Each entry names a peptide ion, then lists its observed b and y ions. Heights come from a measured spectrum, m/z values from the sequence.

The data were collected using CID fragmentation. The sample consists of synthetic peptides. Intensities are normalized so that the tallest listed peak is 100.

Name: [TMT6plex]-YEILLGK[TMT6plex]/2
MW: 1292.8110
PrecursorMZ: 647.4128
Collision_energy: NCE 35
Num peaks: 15
330.236 1 y4++
376.276 19 y1
386.778 1 y5++
393.234 29 b1
433.297 100 y2
451.300 2 y6++
522.276 87 b2
546.381 67 y3
635.360 56 b3
659.465 53 y4
748.444 51 b4
772.549 37 y5
861.528 29 b5
901.592 22 y6
918.550 6 b6

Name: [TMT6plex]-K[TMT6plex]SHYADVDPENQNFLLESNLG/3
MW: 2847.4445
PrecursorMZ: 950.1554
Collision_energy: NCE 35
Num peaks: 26
390.198 1 y4
406.263 1 b3++
487.795 3 b4++
519.241 1 y5
523.313 3 b5++
580.827 12 b6++
630.361 10 b7++
632.325 3 y6
687.875 100 b8++
736.401 1 b9++
745.409 1 y7
800.922 13 b10++
811.519 3 b3
857.944 6 b11++
892.477 1 y8
921.973 14 b12++
978.994 5 b13++
1052.529 32 b14++
1109.071 43 b15++
1160.646 3 b6
1165.613 43 b16++
1230.134 27 b17++
1273.650 5 b18++
1330.672 4 b19++
1374.742 8 b8
1474.717 8 y13

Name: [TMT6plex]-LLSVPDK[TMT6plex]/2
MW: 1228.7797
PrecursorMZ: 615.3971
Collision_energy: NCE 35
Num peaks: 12
343.254 32 b1
344.216 4 y4++
376.276 77 y1
456.338 31 b2
491.303 3 y2
543.370 45 b3
588.355 100 y3
642.439 44 b4
687.424 15 y4
774.456 31 y5
854.518 51 b6
887.540 30 y6

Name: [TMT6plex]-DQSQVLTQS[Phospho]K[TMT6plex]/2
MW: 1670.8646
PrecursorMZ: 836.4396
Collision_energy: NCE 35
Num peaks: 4
376.276 1 y1
772.380 1 y4
787.415 100 b5
900.499 1 b6

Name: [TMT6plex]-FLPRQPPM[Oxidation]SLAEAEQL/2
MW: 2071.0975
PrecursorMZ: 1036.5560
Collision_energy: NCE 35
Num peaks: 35
377.239 17 b1
460.240 2 y4
490.323 36 b2
587.375 2 b3
589.283 2 y5
650.358 4 b9++
660.320 8 y6
706.900 6 b10++
742.418 12 b11++
743.477 21 b4
773.404 2 y7
791.898 3 y14++
806.940 63 b12++
842.458 33 b13++
848.440 5 y15++
860.436 10 y8
871.535 47 b5
906.979 100 b14++
968.588 7 b6
971.009 60 b15++
1007.471 6 y9
1065.641 3 b7
1104.524 3 y10
1201.577 27 y11
1212.676 4 b8
1299.708 2 b9
1329.635 3 y12
1412.792 8 b10
1483.829 7 b11
1485.737 2 y13
1582.789 27 y14
1612.872 6 b12
1683.909 4 b13
1695.873 8 y15
1812.952 5 b14

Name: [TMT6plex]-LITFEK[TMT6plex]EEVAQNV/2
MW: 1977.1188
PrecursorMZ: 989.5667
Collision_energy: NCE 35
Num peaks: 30
343.254 8 b1
431.225 2 y4
456.338 7 b2
530.293 1 y5
557.386 8 b3
573.322 2 y8++
595.881 4 b6++
659.336 7 y6
660.402 13 b7++
704.454 6 b4
711.377 4 y10++
724.924 29 b8++
761.901 5 y11++
774.458 47 b9++
788.378 10 y7
809.976 15 b10++
818.443 11 y12++
833.497 9 b5
874.006 45 b11++
931.027 100 b12++
1145.636 9 y8
1190.755 5 b6
1274.679 3 y9
1319.797 4 b7
1421.747 4 y10
1448.840 5 b8
1522.795 9 y11
1547.909 5 b9
1618.946 7 b10
1635.879 4 y12

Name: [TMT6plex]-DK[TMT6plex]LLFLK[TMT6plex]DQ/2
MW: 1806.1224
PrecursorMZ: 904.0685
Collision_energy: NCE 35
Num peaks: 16
345.197 5 b1
594.891 1 b6++
619.361 4 y3
702.455 5 b2
731.974 29 y8++
732.445 25 y4
773.520 14 b7++
815.539 7 b3
831.034 100 b8++
879.514 7 y5
928.623 6 b4
992.598 6 y6
1075.692 7 b5
1105.682 4 y7
1188.776 5 b6
1462.940 3 y8

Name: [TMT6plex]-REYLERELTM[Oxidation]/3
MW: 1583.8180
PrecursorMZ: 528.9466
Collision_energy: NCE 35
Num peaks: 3
460.756 50 b5++
509.228 50 y4
710.393 100 b9++

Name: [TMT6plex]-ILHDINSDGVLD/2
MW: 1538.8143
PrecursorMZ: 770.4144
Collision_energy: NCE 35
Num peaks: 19
343.254 1 b1
456.338 1 b2
468.279 3 b6++
511.795 100 b7++
542.749 3 y10++
569.309 12 b8++
593.397 3 b3
597.819 45 b9++
599.291 7 y11++
647.354 72 b10++
703.896 39 b11++
708.424 5 b4
719.321 5 y7
821.508 5 b5
832.405 1 y8
935.551 4 b6
1022.583 1 b7
1137.610 3 b8
1293.700 1 b10

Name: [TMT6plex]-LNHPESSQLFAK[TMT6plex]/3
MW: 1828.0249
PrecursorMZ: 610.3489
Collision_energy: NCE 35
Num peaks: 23
297.694 2 y3++
343.254 2 b1
376.276 21 y1
410.729 20 b5++
447.313 38 y2
454.245 11 b6++
457.297 4 b2
497.761 8 b7++
505.298 4 y7++
561.791 62 b8++
569.819 1 y8++
594.356 100 b3
618.345 43 y9++
686.875 2 y10++
691.867 31 b10++
707.465 26 y4
727.385 19 b11++
820.451 3 b5
835.524 7 y5
922.556 3 y6
994.516 2 b7
1009.588 5 y7
1122.574 1 b8

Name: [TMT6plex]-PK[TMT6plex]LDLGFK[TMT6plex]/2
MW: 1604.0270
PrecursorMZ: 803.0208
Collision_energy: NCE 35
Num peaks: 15
376.276 14 y1
456.800 7 b4++
523.344 6 y2
541.852 3 b6++
580.366 12 y3
615.387 4 b7++
684.481 17 b2
693.450 93 y4
808.477 4 y5
912.592 100 b4
921.561 8 y6
1025.676 8 b5
1082.697 8 b6
1229.766 11 b7
1278.819 2 y7

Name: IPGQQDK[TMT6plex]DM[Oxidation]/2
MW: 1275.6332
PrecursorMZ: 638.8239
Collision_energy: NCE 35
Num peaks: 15
211.144 1 b2
377.186 1 y4++
396.224 1 b4
441.215 2 y5++
498.787 6 b7++
505.245 2 y6++
524.283 5 b5
533.755 7 y7++
556.301 42 b8++
582.282 100 y8++
753.365 8 y4
881.424 8 y5
996.568 1 b7
1009.482 1 y6
1066.504 9 y7